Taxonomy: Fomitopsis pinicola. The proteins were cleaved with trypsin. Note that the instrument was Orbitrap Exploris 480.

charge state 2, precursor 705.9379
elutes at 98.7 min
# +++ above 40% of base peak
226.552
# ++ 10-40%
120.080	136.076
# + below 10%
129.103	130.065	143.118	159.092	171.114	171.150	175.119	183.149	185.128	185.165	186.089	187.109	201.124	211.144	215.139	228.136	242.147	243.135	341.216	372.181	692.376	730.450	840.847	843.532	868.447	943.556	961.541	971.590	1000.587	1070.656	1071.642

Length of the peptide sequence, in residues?
Peptide length = 13 residues.

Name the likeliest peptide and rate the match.
VAGLVQITLDLLR (0.99)

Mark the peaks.
a2	143.118
b2	171.114
y1	175.119
b3	228.136
b4	341.216
y6	730.450
y7	843.532
y8	971.590
y9	1070.656

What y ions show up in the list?
y1, y6, y7, y8 and y9.

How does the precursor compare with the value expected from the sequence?
Taking 705.9376 as the calculated m/z, the error equals +0.5 ppm.